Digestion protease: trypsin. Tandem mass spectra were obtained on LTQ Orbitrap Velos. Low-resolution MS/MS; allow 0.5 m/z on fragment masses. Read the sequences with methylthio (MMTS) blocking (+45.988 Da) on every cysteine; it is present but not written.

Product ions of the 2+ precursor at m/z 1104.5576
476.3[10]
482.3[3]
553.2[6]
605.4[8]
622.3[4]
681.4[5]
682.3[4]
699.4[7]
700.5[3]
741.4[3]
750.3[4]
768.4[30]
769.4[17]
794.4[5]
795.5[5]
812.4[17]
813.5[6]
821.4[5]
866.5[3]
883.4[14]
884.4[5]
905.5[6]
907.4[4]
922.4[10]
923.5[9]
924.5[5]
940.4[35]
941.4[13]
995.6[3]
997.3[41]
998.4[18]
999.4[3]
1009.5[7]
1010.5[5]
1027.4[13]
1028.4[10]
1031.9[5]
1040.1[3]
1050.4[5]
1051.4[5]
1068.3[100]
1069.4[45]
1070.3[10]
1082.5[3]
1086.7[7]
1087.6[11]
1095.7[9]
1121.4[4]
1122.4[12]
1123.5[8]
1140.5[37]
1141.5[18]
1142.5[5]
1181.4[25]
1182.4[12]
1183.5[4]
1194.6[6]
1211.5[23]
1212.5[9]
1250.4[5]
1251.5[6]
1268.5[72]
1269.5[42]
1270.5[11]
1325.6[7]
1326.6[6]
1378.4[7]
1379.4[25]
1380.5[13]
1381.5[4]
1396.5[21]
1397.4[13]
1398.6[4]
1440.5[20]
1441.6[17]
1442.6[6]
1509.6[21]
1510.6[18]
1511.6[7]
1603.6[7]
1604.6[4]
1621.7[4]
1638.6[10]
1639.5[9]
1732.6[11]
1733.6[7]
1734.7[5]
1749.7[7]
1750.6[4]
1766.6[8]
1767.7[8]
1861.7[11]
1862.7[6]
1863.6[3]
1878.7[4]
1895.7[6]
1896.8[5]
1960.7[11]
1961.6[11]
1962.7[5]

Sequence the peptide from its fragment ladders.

Neutral mass 2207.101 Da (precursor m/z 1104.5576, 2+).

Beginning at water plus a proton (19.018), read the y ions from the C-terminus:
y(n) 476.3: +457.3 = a gap of unknown composition
y(n) 605.4: +129.1 = E
y(n) 768.4: +163.0 = Y
y(n) 883.4: +115.0 = D
y(n) 997.3: +113.9 = N
y(n) 1068.3: +71.0 = A
y(n) 1181.4: +113.1 = L/I
y(n) 1268.5: +87.1 = S
y(n) 1396.5: +128.0 = K/Q
y(n) 1509.6: +113.1 = L/I
y(n) 1638.6: +129.0 = E
y(n) 1766.6: +128.0 = K/Q
y(n) 1895.7: +129.1 = E
Last y -> MH+ (whole peptide): 312.4 = maybe C(+45.99) + Y, or R + R; order not shown

In the b series, reading runs from the N-terminus and begins at a proton (1.007):
b(n) 812.4: +811.4 = a gap of unknown composition
b(n) 940.4: +128.0 = K/Q
b(n) 1027.4: +87.0 = S
b(n) 1140.5: +113.1 = L/I
b(n) 1211.5: +71.0 = A
b(n) 1325.6: +114.1 = N
b(n) 1440.5: +114.9 = D
b(n) 1603.6: +163.1 = Y
b(n) 1732.6: +129.0 = E
b(n) 1861.7: +129.1 = E
b(n) 1960.7: +99.0 = V
What is left from the last b ion to MH+ less water: 229.4 = maybe D + N, or K/Q + T; order not shown

From these steps alone: <gap 312.4>E(K/Q)EL(K/Q)SLANDYEEV<gap 229.4>. I and L are not distinguished.

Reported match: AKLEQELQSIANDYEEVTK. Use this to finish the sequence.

Gap 312.4 -> AKL (312.216)
Gap 229.4 -> TK (229.143)
The peptide's calculated mass is 2207.096 Da.

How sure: secure, 99%
Peak identities: 476.3 -> y4, 553.2 -> b5-NH3, 605.4 -> y5, 768.4 -> y6, 769.4 -> y6 iso1, 794.4 -> b7-H2O, 812.4 -> b7, 813.5 -> b7 iso1, 883.4 -> y7, 884.4 -> y7 iso1, 922.4 -> b8-H2O, 940.4 -> b8, 941.4 -> b8 iso1, 997.3 -> y8, 998.4 -> y8 iso1, 1009.5 -> b9-H2O, 1027.4 -> b9, 1028.4 -> b9 iso1, 1050.4 -> y9-H2O, 1068.3 -> y9, 1069.4 -> y9 iso1, 1095.7 -> precursor-H2O^2, 1122.4 -> b10-H2O, 1140.5 -> b10, 1141.5 -> b10 iso1, 1181.4 -> y10, 1182.4 -> y10 iso1, 1194.6 -> b11-NH3, 1211.5 -> b11, 1212.5 -> b11 iso1, 1250.4 -> y11-H2O, 1251.5 -> y11-NH3, 1268.5 -> y11, 1269.5 -> y11 iso1, 1325.6 -> b12, 1326.6 -> b12 iso1, 1378.4 -> y12-H2O, 1379.4 -> y12-NH3, 1380.5 -> y12-NH3 iso1, 1396.5 -> y12, 1397.4 -> y12 iso1, 1440.5 -> b13, 1441.6 -> b13 iso1, 1509.6 -> y13, 1510.6 -> y13 iso1, 1603.6 -> b14, 1604.6 -> b14 iso1, 1621.7 -> y14-NH3, 1638.6 -> y14, 1639.5 -> y14 iso1, 1732.6 -> b15, 1733.6 -> b15 iso1, 1749.7 -> y15-NH3, 1750.6 -> y15-NH3 iso1, 1766.6 -> y15, 1767.7 -> y15 iso1, 1861.7 -> b16, 1862.7 -> b16 iso1, 1878.7 -> y16-NH3, 1895.7 -> y16, 1896.8 -> y16 iso1, 1960.7 -> b17, 1961.6 -> b17 iso1